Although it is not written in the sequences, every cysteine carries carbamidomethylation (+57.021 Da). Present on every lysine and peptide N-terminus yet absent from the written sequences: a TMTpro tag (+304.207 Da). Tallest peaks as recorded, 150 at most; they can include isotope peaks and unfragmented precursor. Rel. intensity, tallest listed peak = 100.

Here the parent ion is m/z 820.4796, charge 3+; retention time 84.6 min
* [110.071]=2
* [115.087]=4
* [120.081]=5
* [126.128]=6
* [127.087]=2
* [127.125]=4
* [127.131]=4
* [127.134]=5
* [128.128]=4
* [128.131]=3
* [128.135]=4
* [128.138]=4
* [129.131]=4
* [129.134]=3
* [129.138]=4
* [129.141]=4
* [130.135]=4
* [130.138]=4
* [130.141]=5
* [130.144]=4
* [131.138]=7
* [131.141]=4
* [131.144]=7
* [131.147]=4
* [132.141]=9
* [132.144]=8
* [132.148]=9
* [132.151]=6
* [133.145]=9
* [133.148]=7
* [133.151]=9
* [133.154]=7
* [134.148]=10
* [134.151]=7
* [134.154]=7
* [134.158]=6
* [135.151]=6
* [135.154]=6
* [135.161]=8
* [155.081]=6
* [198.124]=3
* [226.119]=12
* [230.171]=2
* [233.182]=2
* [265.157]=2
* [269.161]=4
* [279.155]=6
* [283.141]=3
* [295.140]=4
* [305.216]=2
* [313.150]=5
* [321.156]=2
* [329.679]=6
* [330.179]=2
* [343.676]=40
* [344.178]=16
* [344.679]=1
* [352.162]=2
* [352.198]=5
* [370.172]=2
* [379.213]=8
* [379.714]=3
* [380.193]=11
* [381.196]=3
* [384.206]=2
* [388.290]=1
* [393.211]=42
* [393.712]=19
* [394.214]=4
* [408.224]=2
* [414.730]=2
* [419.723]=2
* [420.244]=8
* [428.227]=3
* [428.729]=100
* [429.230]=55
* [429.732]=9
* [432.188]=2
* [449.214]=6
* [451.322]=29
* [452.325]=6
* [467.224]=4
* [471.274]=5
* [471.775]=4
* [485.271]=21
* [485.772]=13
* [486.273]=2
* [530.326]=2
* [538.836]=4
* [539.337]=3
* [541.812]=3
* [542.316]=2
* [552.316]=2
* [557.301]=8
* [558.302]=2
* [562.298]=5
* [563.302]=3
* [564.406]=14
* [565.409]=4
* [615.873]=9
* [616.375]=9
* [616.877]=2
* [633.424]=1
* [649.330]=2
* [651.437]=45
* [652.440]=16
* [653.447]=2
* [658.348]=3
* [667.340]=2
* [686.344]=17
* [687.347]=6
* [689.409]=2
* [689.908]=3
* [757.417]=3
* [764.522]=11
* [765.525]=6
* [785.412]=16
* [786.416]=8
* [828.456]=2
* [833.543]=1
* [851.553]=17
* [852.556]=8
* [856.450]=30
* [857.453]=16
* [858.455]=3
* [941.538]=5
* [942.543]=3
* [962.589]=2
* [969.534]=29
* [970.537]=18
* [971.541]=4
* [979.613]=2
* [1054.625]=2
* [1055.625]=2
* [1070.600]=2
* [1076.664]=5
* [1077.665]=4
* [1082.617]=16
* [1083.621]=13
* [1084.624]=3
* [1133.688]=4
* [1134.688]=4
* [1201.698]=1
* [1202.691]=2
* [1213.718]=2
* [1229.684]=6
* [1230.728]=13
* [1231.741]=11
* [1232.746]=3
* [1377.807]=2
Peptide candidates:
1) DHEVALIFPGPQSISIK - 0.99
PTMs: only the fixed ones
Calculated monoisotopic mass: 2458.4081 Da
Explained intensity: 90%
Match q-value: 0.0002
From protein: tRNA-uridine aminocarboxypropyltransferase 1 (DTWD1, Q8N5C7)
Location: 134-150
Residues whose order the peaks leave open: none
Ions assigned:
110.07: imm(H)
120.08: imm(F)
126.13: reporter ion
127.09: PG-CO internal
127.13: reporter ion
127.13: reporter ion
127.13: reporter ion
128.13: reporter ion
128.13: reporter ion
128.14: reporter ion
128.14: reporter ion
129.13: reporter ion
129.13: reporter ion
129.14: reporter ion
129.14: reporter ion
130.14: reporter ion
130.14: reporter ion
130.14: reporter ion
130.14: reporter ion
131.14: reporter ion
131.14: reporter ion
131.14: reporter ion
131.15: reporter ion
132.14: reporter ion
132.14: reporter ion
132.15: reporter ion
132.15: reporter ion
133.15: reporter ion
133.15: reporter ion
133.15: reporter ion
133.15: reporter ion
134.15: reporter ion
134.15: reporter ion
134.15: reporter ion
134.16: reporter ion
135.15: reporter ion
135.15: reporter ion
135.16: reporter ion
155.08: PG internal
198.12: PQ-CO internal
226.12: PQ internal
279.16: b2^2
283.14: GPQ internal
295.14: PQS-H2O internal
305.22: intact tag
313.15: PQS internal
343.68: b3^2
344.18: b3^2 isotope
344.68: b3^2 2nd isotope
370.17: GPQS internal
380.19: PGPQ internal
381.20: PGPQ internal isotope
384.21: b4-H2O^2
393.21: b4^2
393.71: b4^2 isotope
394.21: b4^2 2nd isotope
419.72: b5-H2O^2
420.24: b1
428.73: b5^2
429.23: b5^2 isotope
429.73: b5^2 2nd isotope
451.32: y1
452.33: y1 isotope
467.22: PGPQS internal
485.27: b6^2
485.77: b6^2 isotope
486.27: b6^2 2nd isotope
530.33: y7-NH3^2
538.84: y7^2
539.34: y7^2 isotope
541.81: b7^2
542.32: b7^2 isotope
557.30: b2
558.30: b2 isotope
564.41: y2
565.41: y2 isotope
615.87: y9^2
616.38: y9^2 isotope
616.88: y9^2 2nd isotope
633.42: y3-H2O
651.44: y3
652.44: y3 isotope
653.45: y3 2nd isotope
658.35: a3
686.34: b3
687.35: b3 isotope
689.41: y10^2
689.91: y10^2 isotope
757.42: a4
764.52: y4
765.53: y4 isotope
785.41: b4
786.42: b4 isotope
828.46: a5
833.54: y5-H2O
851.55: y5
852.56: y5 isotope
856.45: b5
857.45: b5 isotope
858.46: b5 2nd isotope
941.54: a6
942.54: a6 isotope
962.59: y6-NH3
969.53: b6
970.54: b6 isotope
971.54: b6 2nd isotope
979.61: y6
1054.63: a7
1055.63: a7 isotope
1076.66: y7
1077.67: y7 isotope
1082.62: b7
1083.62: b7 isotope
1084.62: b7 2nd isotope
1133.69: y8
1134.69: y8 isotope
1201.70: a8
1202.69: a8 isotope
1213.72: y9-NH3
1229.68: b8
1377.81: y10

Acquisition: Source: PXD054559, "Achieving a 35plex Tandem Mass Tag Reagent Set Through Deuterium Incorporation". The sample was obtained from Homo sapiens. Sample details: material: cells. The proteins had been digested by trypsin. MS2 fragmentation method: HCD.